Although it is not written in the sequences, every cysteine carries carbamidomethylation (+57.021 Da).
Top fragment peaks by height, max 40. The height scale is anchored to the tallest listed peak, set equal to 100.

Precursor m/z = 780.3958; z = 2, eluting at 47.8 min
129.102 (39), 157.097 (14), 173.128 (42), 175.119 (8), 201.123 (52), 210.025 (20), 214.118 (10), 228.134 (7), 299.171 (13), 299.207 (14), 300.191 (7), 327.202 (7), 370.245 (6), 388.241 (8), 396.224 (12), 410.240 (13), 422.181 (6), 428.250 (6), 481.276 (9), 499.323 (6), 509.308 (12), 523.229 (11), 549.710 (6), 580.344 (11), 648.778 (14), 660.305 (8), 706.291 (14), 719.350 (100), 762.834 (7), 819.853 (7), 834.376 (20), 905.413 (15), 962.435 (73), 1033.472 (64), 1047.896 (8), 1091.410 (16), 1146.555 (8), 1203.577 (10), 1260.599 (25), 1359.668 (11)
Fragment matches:
- 175.119: y1
- 422.181: y3
- 523.229: y4
- 719.350: y6
- 834.376: y7
- 905.413: y8
- 962.435: y9
- 1033.472: y10
- 1146.555: y11
- 1203.577: y12
- 1260.599: y13
- 1359.668: y14
- 201.123: b2
- 300.191: b3
- 396.224: b5-H2O
- 509.308: b6-H2O
- 580.344: b7-H2O
- 173.128: a2
- 129.102: internal VG-CO
- 157.097: internal VG
- 214.118: internal VGG
- 228.134: internal GGL
- 299.171: internal GGLA
- 327.202: internal VGGL
Putative peptide: TVVGGLAGADPVTCSR, 99%
Modifications: only the fixed ones
Molecular formula: C64H110N20O23S
Precursor error: -0.2 ppm
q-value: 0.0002
Measured neutral mass: 1558.777 Da
Residues whose order the peaks leave open: T1-V2, P11-V12, C14-S15

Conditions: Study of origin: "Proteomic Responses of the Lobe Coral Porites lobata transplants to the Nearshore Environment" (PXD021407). Sample organism: Porites lobata. Sample details: material: coral fragment; extract: host S9 post-mitochondrial protein fraction, tryptic digest. Proteins were proteolysed with trypsin. Precursors were fragmented using HCD; instrument: Q Exactive.